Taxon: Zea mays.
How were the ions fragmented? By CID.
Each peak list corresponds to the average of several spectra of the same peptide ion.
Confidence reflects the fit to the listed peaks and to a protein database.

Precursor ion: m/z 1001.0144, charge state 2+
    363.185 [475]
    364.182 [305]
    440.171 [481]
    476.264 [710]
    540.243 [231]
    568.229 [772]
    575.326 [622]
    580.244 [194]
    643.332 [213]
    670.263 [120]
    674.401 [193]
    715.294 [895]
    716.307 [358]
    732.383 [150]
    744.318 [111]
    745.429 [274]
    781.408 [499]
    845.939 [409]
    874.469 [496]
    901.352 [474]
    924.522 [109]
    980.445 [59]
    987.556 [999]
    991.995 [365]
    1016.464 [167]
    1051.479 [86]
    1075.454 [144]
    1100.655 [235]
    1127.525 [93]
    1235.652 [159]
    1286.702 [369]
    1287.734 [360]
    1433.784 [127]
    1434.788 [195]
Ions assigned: [(363.185, "y3"), (440.171, "b3"), (476.264, "y4"), (540.243, "a4"), (568.229, "b4"), (575.326, "y5"), (674.401, "y6"), (715.294, "b5"), (716.307, "b5 isotope"), (745.429, "y7"), (781.408, "y14++"), (845.939, "y15++"), (874.469, "y8"), (901.352, "b7"), (987.556, "y9"), (991.995, "parent-H2O++"), (1100.655, "y10"), (1127.525, "b9"), (1286.702, "y12"), (1433.784, "y13"), (1434.788, "y13 isotope")]
Peptide call: YFEQFGEILEAVVITDK (confidence 99%)
Calculated monoisotopic mass: 2000.0143 Da; Order not fixed by the main ion series: Y1-F2, G6-E7, T15-K17